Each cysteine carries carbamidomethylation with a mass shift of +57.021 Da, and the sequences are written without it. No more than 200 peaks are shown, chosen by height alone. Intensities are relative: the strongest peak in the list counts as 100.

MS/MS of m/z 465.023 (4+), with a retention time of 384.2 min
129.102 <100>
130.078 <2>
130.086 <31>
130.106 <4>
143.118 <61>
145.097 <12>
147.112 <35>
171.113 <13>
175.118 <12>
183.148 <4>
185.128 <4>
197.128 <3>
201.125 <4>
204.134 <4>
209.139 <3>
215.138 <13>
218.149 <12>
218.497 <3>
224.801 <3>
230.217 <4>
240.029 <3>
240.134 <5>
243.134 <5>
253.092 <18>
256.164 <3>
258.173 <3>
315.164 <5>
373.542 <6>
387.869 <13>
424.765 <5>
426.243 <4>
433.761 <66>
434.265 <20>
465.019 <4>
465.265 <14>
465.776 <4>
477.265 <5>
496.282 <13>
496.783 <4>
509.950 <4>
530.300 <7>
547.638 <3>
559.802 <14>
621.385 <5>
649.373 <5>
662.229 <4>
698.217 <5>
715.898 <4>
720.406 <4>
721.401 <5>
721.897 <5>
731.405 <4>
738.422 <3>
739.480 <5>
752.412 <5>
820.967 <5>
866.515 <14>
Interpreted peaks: 129.102 y1-H2O; 433.761 y9++; 143.118 a2; 147.112 y1; 130.086 y1-NH3; 434.265 y9++ isotope; 253.092 HD internal; 866.515 y9; 559.802 y11++; 496.282 b9++; 171.113 b2; 215.138 EI-CO internal; 218.149 y2; 373.542 y11+++; 477.265 b14+++; 721.401 y14-H2O++; 721.897 y14-H2O++ isotope; 739.480 b7; 243.134 EI internal; 185.128 LA internal; 496.783 b9++ isotope; 130.106 y1-H2O isotope; 465.019 precursor++++; 201.125 y2-NH3
Best match: GIVKEIVHDPGRGAPLAK (90%)
Modifications: none
Monoisotopic mass: 1856.0632 Da
Backbone bonds with an ion: 6 of 17
Source protein: Large ribosomal subunit protein uL2 (TRIADDRAFT_36990, B3RM23)
Precursor neutral mass: 1856.063 Da

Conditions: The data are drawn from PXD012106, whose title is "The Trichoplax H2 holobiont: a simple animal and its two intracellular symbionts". Source organism: Trichoplax sp. H2. The sample: material: whole animals. Proteins were proteolysed with trypsin. The instrument in this experiment was Q Exactive; ions were fragmented by HCD.